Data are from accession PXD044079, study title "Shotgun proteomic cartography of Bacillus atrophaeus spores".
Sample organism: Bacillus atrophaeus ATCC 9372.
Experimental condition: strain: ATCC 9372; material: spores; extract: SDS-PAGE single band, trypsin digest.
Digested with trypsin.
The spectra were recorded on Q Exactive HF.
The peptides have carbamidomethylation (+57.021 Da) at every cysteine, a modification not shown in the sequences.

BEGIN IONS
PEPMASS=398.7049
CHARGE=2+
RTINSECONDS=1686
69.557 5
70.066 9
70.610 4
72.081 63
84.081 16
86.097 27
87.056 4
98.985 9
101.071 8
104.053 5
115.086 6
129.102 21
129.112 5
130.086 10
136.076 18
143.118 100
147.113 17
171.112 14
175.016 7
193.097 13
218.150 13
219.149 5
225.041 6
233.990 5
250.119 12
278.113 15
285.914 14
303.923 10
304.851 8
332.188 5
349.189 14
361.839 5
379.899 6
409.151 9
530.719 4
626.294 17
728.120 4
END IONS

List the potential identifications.
AVNYMAK
Estimated confidence: very strong

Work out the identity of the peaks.
y(1) 147.113; y(2) 218.150; y(3) 349.189; y(5) 626.294; b(2) 171.112; y(1)-H2O 129.102; y(1)-NH3 130.086; a(2) 143.118; int(NY-CO) 250.119; int(NY) 278.113; int(NYM) 409.151; imm. V 72.081; imm. K-NH3 84.081; imm. N 87.056; imm. M 104.053; imm. Y 136.076

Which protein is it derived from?
Diadenylate cyclase (dacA, A0ABN3ZLC7), residues 119 to 125.

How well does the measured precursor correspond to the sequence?
Calc. m/z 398.7047, error +0.4 ppm.

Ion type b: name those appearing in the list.
b2.

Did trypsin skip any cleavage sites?
The peptide contains none.